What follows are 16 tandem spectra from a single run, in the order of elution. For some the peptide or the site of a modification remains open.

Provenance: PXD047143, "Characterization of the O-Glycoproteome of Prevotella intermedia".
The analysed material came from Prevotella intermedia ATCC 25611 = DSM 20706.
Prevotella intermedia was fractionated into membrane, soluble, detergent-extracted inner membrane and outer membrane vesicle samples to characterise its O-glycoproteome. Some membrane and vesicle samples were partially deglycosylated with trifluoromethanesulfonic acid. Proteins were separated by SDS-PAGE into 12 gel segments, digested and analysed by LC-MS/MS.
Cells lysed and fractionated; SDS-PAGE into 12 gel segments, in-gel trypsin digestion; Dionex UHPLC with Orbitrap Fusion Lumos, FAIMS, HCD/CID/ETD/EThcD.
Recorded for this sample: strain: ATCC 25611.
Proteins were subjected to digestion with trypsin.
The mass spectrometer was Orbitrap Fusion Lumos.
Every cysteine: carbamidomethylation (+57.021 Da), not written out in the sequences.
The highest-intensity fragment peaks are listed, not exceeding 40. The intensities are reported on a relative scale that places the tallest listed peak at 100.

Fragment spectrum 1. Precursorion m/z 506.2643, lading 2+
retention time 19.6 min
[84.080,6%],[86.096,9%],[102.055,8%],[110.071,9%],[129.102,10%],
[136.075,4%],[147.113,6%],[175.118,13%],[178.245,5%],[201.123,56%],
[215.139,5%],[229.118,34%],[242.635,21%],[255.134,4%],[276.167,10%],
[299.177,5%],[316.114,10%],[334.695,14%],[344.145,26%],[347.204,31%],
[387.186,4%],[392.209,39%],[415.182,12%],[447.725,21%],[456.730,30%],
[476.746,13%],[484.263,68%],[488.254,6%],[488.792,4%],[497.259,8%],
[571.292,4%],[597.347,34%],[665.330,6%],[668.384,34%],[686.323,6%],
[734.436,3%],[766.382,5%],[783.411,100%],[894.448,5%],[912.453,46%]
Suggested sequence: no peptide assigned

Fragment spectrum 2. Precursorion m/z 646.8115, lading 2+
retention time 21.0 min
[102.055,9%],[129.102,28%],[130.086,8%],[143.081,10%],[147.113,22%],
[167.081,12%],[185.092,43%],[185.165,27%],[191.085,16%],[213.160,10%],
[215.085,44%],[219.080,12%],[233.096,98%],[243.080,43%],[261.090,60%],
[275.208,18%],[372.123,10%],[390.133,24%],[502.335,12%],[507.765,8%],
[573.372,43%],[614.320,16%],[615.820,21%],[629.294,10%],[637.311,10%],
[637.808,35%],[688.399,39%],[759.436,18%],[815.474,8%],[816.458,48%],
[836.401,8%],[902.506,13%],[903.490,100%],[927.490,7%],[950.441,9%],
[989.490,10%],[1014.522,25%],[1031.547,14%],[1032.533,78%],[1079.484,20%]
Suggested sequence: no reliable match

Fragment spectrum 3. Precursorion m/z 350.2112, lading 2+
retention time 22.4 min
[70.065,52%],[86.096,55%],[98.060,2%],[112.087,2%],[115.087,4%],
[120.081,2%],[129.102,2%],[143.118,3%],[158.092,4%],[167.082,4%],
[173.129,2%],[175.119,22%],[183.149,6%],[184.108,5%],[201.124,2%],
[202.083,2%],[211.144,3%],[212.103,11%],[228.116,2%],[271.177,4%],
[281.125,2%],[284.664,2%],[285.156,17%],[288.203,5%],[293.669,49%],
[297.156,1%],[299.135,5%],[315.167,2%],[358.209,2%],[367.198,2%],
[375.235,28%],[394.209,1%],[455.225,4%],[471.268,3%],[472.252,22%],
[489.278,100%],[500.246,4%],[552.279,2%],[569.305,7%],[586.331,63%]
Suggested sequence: not identified

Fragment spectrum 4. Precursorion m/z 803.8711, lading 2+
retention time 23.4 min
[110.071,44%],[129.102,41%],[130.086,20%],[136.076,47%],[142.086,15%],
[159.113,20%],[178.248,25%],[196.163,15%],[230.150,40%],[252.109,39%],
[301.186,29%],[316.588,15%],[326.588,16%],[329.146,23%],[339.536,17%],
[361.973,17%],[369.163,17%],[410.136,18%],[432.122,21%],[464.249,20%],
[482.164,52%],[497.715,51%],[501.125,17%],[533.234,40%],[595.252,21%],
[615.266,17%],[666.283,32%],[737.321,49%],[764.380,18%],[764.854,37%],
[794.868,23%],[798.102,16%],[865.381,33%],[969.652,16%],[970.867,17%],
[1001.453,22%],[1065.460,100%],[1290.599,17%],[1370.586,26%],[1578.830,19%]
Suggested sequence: no confident match

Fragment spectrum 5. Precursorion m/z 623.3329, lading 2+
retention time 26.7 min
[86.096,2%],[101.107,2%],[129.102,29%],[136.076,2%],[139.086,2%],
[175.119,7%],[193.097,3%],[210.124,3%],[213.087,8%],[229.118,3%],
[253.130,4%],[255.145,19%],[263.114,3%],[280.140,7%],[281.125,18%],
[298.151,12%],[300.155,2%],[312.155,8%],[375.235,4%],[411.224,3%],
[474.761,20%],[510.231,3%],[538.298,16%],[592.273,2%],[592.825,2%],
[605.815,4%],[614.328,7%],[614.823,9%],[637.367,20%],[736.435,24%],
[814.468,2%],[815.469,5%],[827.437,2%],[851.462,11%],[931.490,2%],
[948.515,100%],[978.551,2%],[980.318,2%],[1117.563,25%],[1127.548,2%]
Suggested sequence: no confident match

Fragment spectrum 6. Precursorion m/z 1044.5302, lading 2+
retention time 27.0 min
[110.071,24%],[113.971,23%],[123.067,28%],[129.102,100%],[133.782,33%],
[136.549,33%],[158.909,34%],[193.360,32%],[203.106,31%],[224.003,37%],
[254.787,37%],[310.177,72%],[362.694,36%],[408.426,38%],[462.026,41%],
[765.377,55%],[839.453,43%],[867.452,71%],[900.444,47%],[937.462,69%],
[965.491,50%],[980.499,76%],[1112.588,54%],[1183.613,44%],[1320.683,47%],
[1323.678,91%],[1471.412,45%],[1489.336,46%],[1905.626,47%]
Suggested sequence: unidentified

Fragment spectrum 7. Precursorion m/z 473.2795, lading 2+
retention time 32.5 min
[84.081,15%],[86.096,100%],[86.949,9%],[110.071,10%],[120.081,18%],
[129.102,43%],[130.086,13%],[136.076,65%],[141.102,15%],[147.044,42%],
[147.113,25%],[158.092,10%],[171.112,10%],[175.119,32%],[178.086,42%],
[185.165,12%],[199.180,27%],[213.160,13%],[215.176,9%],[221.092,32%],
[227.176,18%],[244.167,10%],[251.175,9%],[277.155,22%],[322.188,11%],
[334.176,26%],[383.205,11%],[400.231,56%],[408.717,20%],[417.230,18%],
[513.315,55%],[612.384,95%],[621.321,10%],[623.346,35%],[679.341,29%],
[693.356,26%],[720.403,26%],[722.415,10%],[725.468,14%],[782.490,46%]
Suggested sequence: not identified

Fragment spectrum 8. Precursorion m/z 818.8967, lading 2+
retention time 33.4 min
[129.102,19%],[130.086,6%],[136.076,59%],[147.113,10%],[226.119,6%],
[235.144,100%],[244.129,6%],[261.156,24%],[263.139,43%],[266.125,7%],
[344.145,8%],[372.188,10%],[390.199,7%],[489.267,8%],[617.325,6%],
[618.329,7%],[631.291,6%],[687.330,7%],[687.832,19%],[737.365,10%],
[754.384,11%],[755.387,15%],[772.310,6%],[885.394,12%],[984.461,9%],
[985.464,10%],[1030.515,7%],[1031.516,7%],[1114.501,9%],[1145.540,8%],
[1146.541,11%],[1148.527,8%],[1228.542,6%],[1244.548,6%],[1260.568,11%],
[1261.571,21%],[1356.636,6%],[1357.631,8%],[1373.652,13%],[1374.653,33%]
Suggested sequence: YVFIESPYDQTFK
Est. probability: 60%
Close rivals: YVIFESPYDQTFK (prob. 10%); another sequence or form (prob. 30%)
Two adjacent residues could be the other way round.
Assigned peaks, assuming the first:
mz,ion
129.10,y1-H2O
130.09,y1-NH3
136.08,immonium Y
147.11,y1
235.14,a2
263.14,b2
687.83,y11++
737.37,y12++
985.46,y8
1114.50,b9
1356.64,y11-H2O
1357.63,y11-NH3
1374.65,y11
Likely also present: YVLDDFQHQVENK, charge 2, m/z 817.89; its peaks: y2 261.16, y3 390.20, y4 489.27, y5 617.33, y6 754.38

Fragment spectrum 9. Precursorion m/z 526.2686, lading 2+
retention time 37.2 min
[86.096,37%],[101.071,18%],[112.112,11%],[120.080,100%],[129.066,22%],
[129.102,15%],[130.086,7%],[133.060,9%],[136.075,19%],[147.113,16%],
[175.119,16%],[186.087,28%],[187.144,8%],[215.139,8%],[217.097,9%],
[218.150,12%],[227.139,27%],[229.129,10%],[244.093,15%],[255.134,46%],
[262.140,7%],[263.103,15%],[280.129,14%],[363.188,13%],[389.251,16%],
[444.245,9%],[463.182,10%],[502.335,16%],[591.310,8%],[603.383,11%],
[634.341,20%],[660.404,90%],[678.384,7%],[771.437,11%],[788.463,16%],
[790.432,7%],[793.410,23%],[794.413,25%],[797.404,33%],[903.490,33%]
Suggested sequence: unknown

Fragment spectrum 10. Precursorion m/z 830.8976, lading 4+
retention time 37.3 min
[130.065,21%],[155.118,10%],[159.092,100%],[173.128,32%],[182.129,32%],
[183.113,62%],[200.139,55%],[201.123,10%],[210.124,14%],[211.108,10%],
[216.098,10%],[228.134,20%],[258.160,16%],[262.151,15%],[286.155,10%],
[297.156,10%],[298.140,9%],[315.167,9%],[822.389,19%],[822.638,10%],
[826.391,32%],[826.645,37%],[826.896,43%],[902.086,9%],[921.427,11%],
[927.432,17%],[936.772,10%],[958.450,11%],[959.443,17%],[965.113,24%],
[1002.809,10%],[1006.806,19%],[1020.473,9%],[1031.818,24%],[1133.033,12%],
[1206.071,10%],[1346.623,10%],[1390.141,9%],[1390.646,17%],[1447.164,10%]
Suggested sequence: unassigned

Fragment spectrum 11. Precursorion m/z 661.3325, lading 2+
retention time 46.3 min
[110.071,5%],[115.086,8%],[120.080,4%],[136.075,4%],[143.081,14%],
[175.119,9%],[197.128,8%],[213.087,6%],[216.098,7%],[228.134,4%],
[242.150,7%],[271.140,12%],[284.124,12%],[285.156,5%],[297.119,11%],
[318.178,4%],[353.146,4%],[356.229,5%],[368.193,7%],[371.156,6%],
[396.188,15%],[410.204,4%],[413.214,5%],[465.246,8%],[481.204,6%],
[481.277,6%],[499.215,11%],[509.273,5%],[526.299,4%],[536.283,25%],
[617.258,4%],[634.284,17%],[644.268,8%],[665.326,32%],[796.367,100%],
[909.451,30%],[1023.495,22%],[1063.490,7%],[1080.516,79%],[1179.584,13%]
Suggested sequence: no confident match

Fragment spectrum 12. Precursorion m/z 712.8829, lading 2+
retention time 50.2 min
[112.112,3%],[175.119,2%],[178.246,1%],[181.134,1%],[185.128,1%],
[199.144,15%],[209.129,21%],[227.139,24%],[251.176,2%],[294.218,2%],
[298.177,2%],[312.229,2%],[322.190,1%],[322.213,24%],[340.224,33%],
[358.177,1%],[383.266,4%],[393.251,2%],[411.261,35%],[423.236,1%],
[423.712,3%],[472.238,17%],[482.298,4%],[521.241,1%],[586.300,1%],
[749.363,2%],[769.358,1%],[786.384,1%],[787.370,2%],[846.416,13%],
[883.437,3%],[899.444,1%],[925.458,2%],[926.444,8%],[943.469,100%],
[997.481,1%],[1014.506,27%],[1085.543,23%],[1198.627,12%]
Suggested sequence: unassigned

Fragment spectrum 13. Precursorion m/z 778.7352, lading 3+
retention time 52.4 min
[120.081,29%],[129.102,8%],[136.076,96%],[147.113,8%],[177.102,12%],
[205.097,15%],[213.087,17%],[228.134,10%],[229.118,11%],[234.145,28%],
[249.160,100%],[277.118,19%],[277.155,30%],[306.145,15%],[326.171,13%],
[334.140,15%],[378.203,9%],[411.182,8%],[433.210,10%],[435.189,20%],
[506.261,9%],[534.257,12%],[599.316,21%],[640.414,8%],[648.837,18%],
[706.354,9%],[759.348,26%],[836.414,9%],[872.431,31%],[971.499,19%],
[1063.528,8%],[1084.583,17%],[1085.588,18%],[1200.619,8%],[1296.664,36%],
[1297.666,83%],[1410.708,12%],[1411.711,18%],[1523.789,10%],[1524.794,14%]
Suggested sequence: no confident match
A peptide near this m/z would explain some peaks: YLTGFEVLNPDLVICHLDSK, charge 3, m/z 778.40; its peaks: y1 147.11, y2 234.15, b2 277.16, b3 378.20, y5 599.32, y6 759.35, y7 872.43, y8 971.50, y9 1084.58, y11 1296.66, y12 1410.71, y13 1523.79

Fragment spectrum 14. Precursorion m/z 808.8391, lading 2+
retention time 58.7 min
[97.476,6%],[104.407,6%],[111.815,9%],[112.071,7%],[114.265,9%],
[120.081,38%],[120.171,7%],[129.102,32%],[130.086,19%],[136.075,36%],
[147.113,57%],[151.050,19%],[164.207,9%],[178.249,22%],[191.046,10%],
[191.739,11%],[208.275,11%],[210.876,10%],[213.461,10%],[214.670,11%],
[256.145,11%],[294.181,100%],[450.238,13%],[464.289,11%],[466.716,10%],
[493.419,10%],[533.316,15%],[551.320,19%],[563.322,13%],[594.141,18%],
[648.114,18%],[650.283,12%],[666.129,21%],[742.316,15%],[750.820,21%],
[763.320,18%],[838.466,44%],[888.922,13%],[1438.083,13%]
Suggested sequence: none found

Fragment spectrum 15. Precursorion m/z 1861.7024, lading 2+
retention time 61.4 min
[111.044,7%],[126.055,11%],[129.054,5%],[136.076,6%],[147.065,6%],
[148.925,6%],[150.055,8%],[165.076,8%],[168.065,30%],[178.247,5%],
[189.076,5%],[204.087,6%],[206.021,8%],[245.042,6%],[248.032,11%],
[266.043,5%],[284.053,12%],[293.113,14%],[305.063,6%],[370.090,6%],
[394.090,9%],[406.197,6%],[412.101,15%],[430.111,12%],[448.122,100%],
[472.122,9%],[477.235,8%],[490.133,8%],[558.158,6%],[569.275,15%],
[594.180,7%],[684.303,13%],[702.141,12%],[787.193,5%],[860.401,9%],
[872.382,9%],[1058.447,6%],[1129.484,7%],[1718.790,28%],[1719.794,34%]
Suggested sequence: unidentified

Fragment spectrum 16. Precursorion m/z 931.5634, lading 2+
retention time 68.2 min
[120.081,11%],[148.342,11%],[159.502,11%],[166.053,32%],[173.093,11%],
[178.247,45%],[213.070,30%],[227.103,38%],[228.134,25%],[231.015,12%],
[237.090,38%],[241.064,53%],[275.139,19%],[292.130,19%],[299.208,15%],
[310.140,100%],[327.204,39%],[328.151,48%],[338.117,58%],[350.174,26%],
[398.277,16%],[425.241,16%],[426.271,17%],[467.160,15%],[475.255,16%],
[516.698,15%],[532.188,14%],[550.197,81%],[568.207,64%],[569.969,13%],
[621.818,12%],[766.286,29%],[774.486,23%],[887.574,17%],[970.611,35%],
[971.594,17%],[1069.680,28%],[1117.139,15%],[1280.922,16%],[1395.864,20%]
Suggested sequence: unassigned